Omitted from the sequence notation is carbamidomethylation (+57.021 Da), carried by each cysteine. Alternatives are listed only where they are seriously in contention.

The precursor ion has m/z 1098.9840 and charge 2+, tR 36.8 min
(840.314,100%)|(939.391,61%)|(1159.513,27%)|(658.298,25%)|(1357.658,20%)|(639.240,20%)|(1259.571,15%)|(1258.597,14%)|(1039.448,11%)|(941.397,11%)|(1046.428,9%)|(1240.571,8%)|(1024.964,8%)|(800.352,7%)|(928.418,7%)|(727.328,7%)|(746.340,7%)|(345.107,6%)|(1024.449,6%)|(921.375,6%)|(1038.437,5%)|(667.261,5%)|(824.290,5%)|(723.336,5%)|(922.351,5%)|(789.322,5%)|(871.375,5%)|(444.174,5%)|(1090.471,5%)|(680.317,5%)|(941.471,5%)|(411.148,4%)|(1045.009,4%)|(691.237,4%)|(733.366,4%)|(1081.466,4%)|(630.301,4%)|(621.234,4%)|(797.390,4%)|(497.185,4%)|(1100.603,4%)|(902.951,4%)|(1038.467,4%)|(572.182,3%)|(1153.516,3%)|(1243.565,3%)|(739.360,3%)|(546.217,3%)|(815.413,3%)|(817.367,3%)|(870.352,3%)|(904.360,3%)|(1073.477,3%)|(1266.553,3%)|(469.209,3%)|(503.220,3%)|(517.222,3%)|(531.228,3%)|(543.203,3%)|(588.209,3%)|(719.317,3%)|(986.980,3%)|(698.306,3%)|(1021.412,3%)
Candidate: VNDDTLSADDLVVSNGSCTTN
Posterior probability: 0.90
Other candidates: nothing close
Elemental formula: C86H141N25O40S
Error: +2.1 ppm
Explained intensity: 61%
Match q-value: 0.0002
Species: Caulobacter vibrioides
Neutral mass: 2195.953 Da
Specificity: one end was not made by the enzyme
Peak labels:
(840.314,100%) = y8|(939.391,61%) = y9|(1159.513,27%) = b11|(658.298,25%) = b6|(1357.658,20%) = b13|(639.240,20%) = y6|(1259.571,15%) = none|(1258.597,14%) = b12|(1039.448,11%) = none|(941.397,11%) = none|(1046.428,9%) = b10|(1240.571,8%) = b12-H2O|(1024.964,8%) = none|(800.352,7%) = none|(928.418,7%) = none|(727.328,7%) = b7-H2O|(746.340,7%) = none|(345.107,6%) = internal-NDD|(1024.449,6%) = none|(921.375,6%) = y9-H2O|(1038.437,5%) = none|(667.261,5%) = none|(824.290,5%) = none|(723.336,5%) = none|(922.351,5%) = y9-NH3|(789.322,5%) = none|(871.375,5%) = none|(444.174,5%) = b4|(1090.471,5%) = precursor-NH3^2+|(680.317,5%) = none|(941.471,5%) = none|(411.148,4%) = none|(1045.009,4%) = none|(691.237,4%) = none|(733.366,4%) = none|(1081.466,4%) = none|(630.301,4%) = none|(621.234,4%) = y6-H2O|(797.390,4%) = none|(497.185,4%) = none|(1100.603,4%) = none|(902.951,4%) = none|(1038.467,4%) = y10|(572.182,3%) = none|(1153.516,3%) = none|(1243.565,3%) = none|(739.360,3%) = none|(546.217,3%) = none|(815.413,3%) = none|(817.367,3%) = none|(870.352,3%) = none|(904.360,3%) = none|(1073.477,3%) = none|(1266.553,3%) = y12|(469.209,3%) = none|(503.220,3%) = none|(517.222,3%) = none|(531.228,3%) = none|(543.203,3%) = none|(588.209,3%) = none|(719.317,3%) = none|(986.980,3%) = none|(698.306,3%) = none|(1021.412,3%) = y10-NH3

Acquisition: Taxonomy: Caulobacter vibrioides NA1000. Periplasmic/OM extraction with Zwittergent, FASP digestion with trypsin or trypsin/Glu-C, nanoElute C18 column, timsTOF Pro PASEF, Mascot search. enzyme=trypsin. Run on timsTOF Pro.